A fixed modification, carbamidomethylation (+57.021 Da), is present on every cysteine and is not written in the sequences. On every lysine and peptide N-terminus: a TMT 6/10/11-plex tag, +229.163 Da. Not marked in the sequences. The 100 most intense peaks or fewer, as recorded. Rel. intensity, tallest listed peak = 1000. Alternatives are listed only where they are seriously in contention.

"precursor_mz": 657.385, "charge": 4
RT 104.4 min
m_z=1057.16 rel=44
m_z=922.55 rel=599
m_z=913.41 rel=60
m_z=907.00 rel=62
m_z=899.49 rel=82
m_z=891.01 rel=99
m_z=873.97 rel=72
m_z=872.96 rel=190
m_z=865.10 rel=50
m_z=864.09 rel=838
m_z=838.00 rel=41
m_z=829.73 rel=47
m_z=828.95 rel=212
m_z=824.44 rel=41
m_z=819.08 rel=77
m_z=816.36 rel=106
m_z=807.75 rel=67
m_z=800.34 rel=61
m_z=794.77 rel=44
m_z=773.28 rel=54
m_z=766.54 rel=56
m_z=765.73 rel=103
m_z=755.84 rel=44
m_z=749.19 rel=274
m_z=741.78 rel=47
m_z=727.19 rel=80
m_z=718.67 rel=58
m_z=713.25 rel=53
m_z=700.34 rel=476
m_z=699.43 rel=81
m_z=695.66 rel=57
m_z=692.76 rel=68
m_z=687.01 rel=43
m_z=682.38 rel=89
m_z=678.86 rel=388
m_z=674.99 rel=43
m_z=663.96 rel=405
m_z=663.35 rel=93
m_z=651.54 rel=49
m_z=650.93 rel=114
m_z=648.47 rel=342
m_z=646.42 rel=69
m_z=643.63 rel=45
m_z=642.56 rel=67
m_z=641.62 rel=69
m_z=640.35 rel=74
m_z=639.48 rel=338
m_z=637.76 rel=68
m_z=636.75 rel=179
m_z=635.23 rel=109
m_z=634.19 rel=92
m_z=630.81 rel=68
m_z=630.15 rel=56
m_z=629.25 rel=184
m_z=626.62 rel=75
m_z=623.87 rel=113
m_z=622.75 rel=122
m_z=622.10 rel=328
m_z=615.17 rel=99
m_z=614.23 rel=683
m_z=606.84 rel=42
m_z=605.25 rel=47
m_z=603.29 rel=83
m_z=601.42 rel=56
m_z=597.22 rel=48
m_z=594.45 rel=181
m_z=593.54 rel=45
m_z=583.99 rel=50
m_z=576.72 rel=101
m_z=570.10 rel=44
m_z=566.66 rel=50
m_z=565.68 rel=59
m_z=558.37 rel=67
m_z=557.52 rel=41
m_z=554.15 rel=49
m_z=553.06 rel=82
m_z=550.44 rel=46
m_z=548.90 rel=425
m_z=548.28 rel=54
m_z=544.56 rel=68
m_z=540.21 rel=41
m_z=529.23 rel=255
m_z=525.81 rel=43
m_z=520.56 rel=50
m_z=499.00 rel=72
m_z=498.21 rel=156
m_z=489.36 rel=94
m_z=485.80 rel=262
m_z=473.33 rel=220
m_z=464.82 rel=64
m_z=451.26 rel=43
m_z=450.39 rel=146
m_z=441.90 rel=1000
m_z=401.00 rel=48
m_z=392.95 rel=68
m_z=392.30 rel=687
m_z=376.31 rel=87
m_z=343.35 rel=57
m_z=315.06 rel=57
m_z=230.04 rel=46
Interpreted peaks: {"441.90": "y6^2+", "392.30": "y5^2+", "922.55": "b16^2+", "700.34": "b12^2+", "548.90": "y8^2+", "663.96": "y10^2+", "749.19": "y12^2+", "473.33": "y2", "828.95": "y13^2+", "872.96": "b15^2+", "629.25": "y3", "594.45": "b10^2+", "650.93": "b11^2+", "816.36": "b14^2+", "376.31": "y1", "899.49": "b7", "553.06": "y13^3+", "558.37": "b4", "800.34": "b6", "630.15": "y3 iso1"}
Candidates, best first:
* SIGALEVACGIVMTLVPGRPK [99%]
Modified residues: only the fixed ones
Elemental formula: C111[13C]8H206N28[15N]2O31S2
Monoisotopic mass: 2625.5116 Da
Share of listed intensity explained: 40%
Neutral mass: 2625.511 Da
Order not fixed by the main ion series: S1-A4, L5-E6, P17-G18

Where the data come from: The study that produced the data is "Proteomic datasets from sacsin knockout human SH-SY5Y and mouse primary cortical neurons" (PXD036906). Origin (species): Mus musculus. Proteins were digested with trypsin. Fragmentation method: CID. Fragment tolerance: 0.5 m/z.